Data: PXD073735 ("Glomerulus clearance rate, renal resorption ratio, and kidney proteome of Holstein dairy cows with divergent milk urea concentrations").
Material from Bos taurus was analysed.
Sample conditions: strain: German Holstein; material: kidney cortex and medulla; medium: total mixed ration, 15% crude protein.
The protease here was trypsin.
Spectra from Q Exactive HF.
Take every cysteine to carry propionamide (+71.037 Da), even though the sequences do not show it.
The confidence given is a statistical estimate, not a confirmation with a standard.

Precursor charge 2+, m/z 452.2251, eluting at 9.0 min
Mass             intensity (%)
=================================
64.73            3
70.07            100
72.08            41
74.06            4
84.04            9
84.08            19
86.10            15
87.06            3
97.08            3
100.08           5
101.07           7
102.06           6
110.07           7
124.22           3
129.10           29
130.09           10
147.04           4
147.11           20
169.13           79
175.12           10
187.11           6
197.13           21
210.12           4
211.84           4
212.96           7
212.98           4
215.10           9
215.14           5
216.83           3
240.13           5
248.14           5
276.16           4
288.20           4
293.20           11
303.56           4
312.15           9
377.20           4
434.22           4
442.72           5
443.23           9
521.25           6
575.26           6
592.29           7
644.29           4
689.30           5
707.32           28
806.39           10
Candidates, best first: {"PVDASGTEK": 0.99}
Modified residues: none; Molecular formula: C37H62N10O16; Error: +1.2 ppm; Explained intensity: 76%; Protein match: 4-trimethylaminobutyraldehyde dehydrogenase (ALDH9A1, Q2KJH9); Protein positions: 22-30; Specificity: one end was not made by the enzyme
Fragment ions:
* 70.07 = immonium P
* 72.08 = immonium V
* 74.06 = immonium T
* 84.04 = immonium E-H2O
* 84.08 = immonium K-NH3
* 102.06 = immonium E
* 129.10 = y1-H2O+
* 130.09 = y1-NH3+
* 147.11 = y1+
* 169.13 = a2+
* 187.11 = int(VD-CO)
* 197.13 = b2+
* 215.10 = int(VD)
* 312.15 = b3+
* 377.20 = y3+
* 434.22 = y4+
* 521.25 = y5+
* 575.26 = y6-NH3+
* 592.29 = y6+
* 689.30 = y7-H2O+
* 707.32 = y7+
* 806.39 = y8+